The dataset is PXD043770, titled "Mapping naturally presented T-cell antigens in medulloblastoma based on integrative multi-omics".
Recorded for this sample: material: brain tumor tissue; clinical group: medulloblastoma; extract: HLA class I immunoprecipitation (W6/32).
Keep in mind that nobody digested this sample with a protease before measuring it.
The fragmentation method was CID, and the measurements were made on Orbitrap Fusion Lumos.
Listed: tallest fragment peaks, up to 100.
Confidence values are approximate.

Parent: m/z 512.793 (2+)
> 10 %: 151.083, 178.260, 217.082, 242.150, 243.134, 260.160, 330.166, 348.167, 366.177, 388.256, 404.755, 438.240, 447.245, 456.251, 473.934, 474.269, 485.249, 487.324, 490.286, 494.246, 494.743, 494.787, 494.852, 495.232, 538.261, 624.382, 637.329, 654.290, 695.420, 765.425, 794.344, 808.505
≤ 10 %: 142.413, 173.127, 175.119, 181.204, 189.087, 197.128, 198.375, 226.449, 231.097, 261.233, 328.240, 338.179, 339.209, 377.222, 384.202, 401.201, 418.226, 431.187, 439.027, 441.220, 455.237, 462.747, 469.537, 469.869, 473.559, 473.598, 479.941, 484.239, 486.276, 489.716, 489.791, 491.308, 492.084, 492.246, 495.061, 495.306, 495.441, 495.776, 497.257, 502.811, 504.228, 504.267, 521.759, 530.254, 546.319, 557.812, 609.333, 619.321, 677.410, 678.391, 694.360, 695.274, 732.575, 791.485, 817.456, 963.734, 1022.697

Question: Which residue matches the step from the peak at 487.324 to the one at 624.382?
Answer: Subtraction gives 137.058, which matches the residue mass of histidine (H) (137.059).

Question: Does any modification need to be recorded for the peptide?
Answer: No, none.

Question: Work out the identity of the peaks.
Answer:
mz,ion
260.160,y2 +QL
388.256,y3 +K
487.324,y4 +V
624.382,y5 +H
695.420,y6 +A
808.505,y7 +L
404.755,y7++
217.082,b2 +SE
330.166,b3 +L
401.201,b4 +A
538.261,b5 +H
637.329,b6 +V
765.425,b7 +K
447.245,b8++ +Q
242.150,y2-H2O
243.134,y2-NH3
678.391,y6-NH3
619.321,b6-H2O
438.240,b8-H2O++
189.087,a2
609.333,a6

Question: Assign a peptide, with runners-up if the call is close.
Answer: SELAHVKQL
Estimated confidence: 0.99

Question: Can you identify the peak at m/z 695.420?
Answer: The peak at m/z 695.420 comes from y6, that is, the last 6 residues (AHVKQL), charge 1+.

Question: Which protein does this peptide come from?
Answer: Serine/threonine-protein kinase D2 (PRKD2, Q9BZL6), residues 64 to 72.

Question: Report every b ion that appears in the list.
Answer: b2, b3, b4, b5, b6, b7 and b8.

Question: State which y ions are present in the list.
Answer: y2, y3, y4, y5, y6 and y7.